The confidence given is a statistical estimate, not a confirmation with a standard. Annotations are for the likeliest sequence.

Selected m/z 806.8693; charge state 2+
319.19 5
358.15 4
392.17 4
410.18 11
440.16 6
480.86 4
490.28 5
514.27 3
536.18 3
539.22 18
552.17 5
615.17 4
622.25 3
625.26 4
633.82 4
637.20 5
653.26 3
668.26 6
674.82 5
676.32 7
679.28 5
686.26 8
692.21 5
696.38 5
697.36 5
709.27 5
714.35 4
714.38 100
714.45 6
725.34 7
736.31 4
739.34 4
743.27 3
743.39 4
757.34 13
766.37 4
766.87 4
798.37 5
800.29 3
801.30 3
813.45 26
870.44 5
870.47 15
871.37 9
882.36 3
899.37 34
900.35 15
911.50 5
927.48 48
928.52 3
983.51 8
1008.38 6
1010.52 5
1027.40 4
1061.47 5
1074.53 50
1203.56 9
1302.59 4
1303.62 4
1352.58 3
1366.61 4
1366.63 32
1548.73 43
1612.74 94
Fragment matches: 714.38 y6, 813.45 y7, 870.47 y8, 927.48 y9, 1074.53 y10, 1203.56 y11, 1366.63 y12, 757.34 y13^2, 410.18 b3, 539.22 b4, 686.26 b5, 743.27 b6, 800.29 b7, 899.37 b8, 696.38 y6-H2O, 697.36 y6-NH3, 674.82 y12-H2O^2, 725.34 y13-CH4SO^2, 392.17 b3-H2O, 622.25 b5-CH4SO, 679.28 b6-CH4SO, 1061.47 b10-CH4SO, 871.37 a8, 798.37 precursor-NH3^2, 1612.74 precursor, 801.30 b7 M+1
Peptide call: VM(+15.99)YEM(+15.99)GGVPEELAR
Confidence in the match: confident
Competing matches: none found
Formula: C68H109N17O24S2
Theoretical neutral mass: 1611.7273 Da
Precursor error: -2.0 ppm
Bonds covered: 8 of 13
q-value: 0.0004

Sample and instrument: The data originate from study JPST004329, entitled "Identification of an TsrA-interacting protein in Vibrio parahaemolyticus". Sample details: organism: Vibrio parahaemolyticus; strain: RIMD2210633. Proteins were subjected to digestion with trypsin.